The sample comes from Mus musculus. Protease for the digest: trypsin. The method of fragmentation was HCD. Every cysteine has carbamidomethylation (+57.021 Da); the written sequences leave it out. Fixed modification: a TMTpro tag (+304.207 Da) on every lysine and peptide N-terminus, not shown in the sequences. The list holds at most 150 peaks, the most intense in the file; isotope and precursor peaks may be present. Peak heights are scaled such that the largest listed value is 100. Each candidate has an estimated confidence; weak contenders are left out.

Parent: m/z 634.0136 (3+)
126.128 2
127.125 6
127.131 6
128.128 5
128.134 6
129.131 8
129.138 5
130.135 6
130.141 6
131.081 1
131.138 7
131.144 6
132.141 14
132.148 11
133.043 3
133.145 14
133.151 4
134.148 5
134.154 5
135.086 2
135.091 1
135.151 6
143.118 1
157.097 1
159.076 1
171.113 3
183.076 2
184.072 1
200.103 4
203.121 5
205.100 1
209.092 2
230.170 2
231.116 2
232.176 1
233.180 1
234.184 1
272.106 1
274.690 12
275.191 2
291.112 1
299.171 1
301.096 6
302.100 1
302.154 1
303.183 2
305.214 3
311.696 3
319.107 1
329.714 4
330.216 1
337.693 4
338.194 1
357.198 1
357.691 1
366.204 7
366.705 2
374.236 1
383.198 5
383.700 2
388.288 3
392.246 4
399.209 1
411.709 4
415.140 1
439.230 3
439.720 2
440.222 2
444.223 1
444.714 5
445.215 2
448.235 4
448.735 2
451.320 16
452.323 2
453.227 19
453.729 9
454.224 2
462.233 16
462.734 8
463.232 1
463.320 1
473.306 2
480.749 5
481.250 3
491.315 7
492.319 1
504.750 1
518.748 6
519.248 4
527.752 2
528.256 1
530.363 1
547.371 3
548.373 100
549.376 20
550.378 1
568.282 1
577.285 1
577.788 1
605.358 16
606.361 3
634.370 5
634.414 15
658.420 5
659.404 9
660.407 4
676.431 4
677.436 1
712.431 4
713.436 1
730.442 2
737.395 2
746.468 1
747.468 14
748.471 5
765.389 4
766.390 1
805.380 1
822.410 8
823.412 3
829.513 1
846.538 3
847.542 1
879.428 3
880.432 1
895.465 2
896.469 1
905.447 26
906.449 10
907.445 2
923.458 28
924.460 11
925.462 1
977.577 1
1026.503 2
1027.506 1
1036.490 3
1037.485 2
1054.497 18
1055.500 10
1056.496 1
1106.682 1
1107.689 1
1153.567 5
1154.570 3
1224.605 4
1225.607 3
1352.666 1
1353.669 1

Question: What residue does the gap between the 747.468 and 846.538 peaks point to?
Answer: A residue mass of 99.068, that of valine (V), matches the observed gap of 99.070.

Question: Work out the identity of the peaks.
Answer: y1 at 451.320, y2 at 548.373, y2^2 at 274.690, y3 at 676.431, y4 at 747.468, y4^2 at 374.236, y5 at 846.538, y6 at 977.577, b1 at 392.246, b2 at 491.315, b3 at 605.358, b4 at 765.389, b5 at 822.410, b6 at 923.458, b7 at 1054.497, b8 at 1153.567, b9 at 1224.605, b10 at 1352.666, y2-18 at 530.363, y3-18 at 658.420, y3-17 at 659.404, y4-17 at 730.442, y5-17 at 829.513, b2-18 at 473.306, b5-17 at 805.380, b6-18 at 905.447, b7-18 at 1036.490, a2 at 463.320, a4 at 737.395, a6 at 895.465, a7 at 1026.503, internal-GT-28 at 131.081, internal-VA-28 at 143.118, internal-GT at 159.076, internal-VA at 171.113, internal-AQ at 200.103, internal-MV-28 at 203.121, internal-MV at 231.116, internal-VAQ at 299.171, internal-CGT-18 at 301.096, internal-MVA at 302.154, internal-CGT at 319.107, imm C(cam) at 133.043, intact tag at 305.214, tag reporter at 126.128, tag reporter at 127.125, tag reporter at 127.131, tag reporter at 128.128, tag reporter at 128.134, tag reporter at 129.131, tag reporter at 129.138, tag reporter at 130.135, tag reporter at 130.141, tag reporter at 131.138, tag reporter at 131.144, tag reporter at 132.141, tag reporter at 132.148, tag reporter at 133.145, tag reporter at 133.151, tag reporter at 134.148, tag reporter at 134.154, tag reporter at 135.151, y2^2 13C at 275.191, internal-CGT-18 13C at 302.100, y1 13C at 452.323, b2 13C at 492.319, y2 13C at 549.376, y2 13C2 at 550.378, b3 13C at 606.361, y3-17 13C at 660.407, y3 13C at 677.436, y4 13C at 748.471, b4 13C at 766.390, b5 13C at 823.412, y5 13C at 847.542, a6 13C at 896.469, b6-18 13C at 906.449, b6-18 13C2 at 907.445, b6 13C at 924.460, b6 13C2 at 925.462, a7 13C at 1027.506, b7-18 13C at 1037.485, b7 13C at 1055.500, b7 13C2 at 1056.496, b8 13C at 1154.570, b9 13C at 1225.607, b10 13C at 1353.669

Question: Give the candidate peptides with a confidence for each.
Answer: {"SVNCGTMVAQPK": 0.99}